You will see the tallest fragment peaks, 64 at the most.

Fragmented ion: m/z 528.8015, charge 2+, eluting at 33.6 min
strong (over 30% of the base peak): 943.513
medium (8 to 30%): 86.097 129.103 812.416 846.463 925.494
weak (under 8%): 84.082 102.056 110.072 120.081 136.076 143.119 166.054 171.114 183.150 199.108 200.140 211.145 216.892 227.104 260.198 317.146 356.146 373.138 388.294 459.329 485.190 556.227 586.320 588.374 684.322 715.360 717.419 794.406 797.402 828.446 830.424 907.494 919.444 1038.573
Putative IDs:
* IPEEEAKKL - 0.99
Calculated monoisotopic mass: 1055.5863 Da
Explained intensity: 75%
Bond coverage: 8 of 8
Protein match: Peroxiredoxin-6 (PRDX6, P30041)
Protein positions: 193-201
Organism: Homo sapiens
Precursor neutral mass: 1055.588 Da
Peak identities:
m/z 943.51: y8
m/z 86.10: immonium L/I
m/z 925.49: b8
m/z 846.46: y7
m/z 717.42: y6
m/z 260.20: y2
m/z 227.10: internal PE
m/z 684.32: internal PEEEAK
m/z 84.08: immonium K-NH3
m/z 183.15: a2
m/z 828.45: y7-H2O
m/z 556.23: internal PEEEA
m/z 907.49: b8-H2O
m/z 211.15: b2
m/z 199.11: internal PE-CO
m/z 485.19: internal PEEE
m/z 356.15: internal PEE
m/z 459.33: y4
m/z 200.14: internal AK
m/z 797.40: b7
m/z 588.37: y5
m/z 388.29: y3
m/z 102.06: immonium E

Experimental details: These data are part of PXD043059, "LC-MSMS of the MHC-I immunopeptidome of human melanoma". The material is from Homo sapiens. Sample conditions: extract: MHC class I immunoprecipitated peptides. The samples were not digested with a protease. Source instrument: orbitrap.